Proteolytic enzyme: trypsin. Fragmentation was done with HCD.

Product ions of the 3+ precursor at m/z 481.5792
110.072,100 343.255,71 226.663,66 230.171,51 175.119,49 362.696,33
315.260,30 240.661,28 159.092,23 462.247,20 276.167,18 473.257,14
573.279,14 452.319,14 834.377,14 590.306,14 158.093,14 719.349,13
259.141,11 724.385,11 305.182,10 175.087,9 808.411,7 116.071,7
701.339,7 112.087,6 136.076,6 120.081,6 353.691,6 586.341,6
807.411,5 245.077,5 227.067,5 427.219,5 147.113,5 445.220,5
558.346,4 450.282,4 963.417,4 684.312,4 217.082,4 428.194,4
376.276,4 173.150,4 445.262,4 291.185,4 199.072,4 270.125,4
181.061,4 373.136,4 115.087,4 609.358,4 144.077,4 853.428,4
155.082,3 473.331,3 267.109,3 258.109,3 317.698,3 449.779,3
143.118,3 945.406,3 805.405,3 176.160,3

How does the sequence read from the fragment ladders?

Precursor neutral mass is 1441.716 Da (m/z 481.5792, charge state 3+).

Stepping through the y ions from the C-terminus, beginning from water plus a proton (19.018):
y1 175.119: +156.101 = R
y2 276.167: +101.048 = T
y3 462.247: +186.080 = W
y4 590.306: +128.059 = Q
y5 719.349: +129.043 = E
y6 834.377: +115.028 = D
y7 963.417: +129.040 = E
From the last y ion to the whole peptide (MH+): 479.31 = tentatively H + L/I, after taking off the terminal +229.16, order unknown

b ions in order from the N-terminus, measured from a proton (1.007):
b1 343.255: +342.248 = L/I with the terminal +229.16
b3 609.358: +266.103 = tentatively E + H, order unknown
b4 724.385: +115.027 = D
b5 853.428: +129.043 = E

Given the precursor mass, the b ion at 343.255 and the y ion at 963.417 break bonds that are 137.06 apart: H

The peptide comes out as [+229.1629]-LHEDEQWTR, calculated mass 1441.715 Da. Caveat: nothing in these steps tells L from I.

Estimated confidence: near certain, 99%
Fragment ions: 110.072 immonium H, 112.087 immonium R-NH3, 158.093 y1-NH3, 159.092 immonium W, 175.119 y1, 217.082 ED-CO internal, 227.067 ED-H2O internal, 230.171 tag ion, 240.661 b2(2+), 245.077 ED internal, 258.109 EQ internal, 259.141 y2-NH3, 267.109 HE internal, 276.167 y2, 305.182 b3(2+), 315.260 a1, 343.255 b1, 353.691 b4-H2O(2+), 362.696 b4(2+), 373.136 DEQ internal, 427.219 b5(2+), 445.220 y3-NH3, 452.319 a2, 462.247 y3, 573.279 y4-NH3, 590.306 y4, 609.358 b3, 701.339 y5-H2O, 719.349 y5, 724.385 b4, 834.377 y6, 853.428 b5, 945.406 y7-H2O, 963.417 y7